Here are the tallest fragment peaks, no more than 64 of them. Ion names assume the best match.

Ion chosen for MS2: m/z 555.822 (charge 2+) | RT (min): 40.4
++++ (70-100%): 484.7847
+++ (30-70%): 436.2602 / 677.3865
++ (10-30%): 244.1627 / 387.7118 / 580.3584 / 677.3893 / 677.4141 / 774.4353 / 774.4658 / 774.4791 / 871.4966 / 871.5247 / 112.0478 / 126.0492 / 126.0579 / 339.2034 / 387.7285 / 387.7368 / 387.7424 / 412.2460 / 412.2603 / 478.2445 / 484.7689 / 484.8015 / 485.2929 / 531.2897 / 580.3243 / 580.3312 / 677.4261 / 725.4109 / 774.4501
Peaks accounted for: 244.1627 [y2], 339.2034 [y7++], 387.7285 [y8++], 412.2603 [y4], 436.2602 [y9++], 484.7847 [y10++], 531.2897 [b6], 677.3893 [y7], 774.4501 [y8], 871.4966 [y9]
Possible identities:
1) AAPPPPPAPAPK: 0.99
Formula: C53H83N13O13; Explained intensity: 44%; Protein's organism: Chlamydomonas reinhardtii; Precursor neutral mass: 1109.629 Da

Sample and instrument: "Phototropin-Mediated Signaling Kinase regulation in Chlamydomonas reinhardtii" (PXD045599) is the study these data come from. Taxonomy: Chlamydomonas reinhardtii. Proteins were proteolysed with trypsin. Spectrometer: TripleTOF 5600.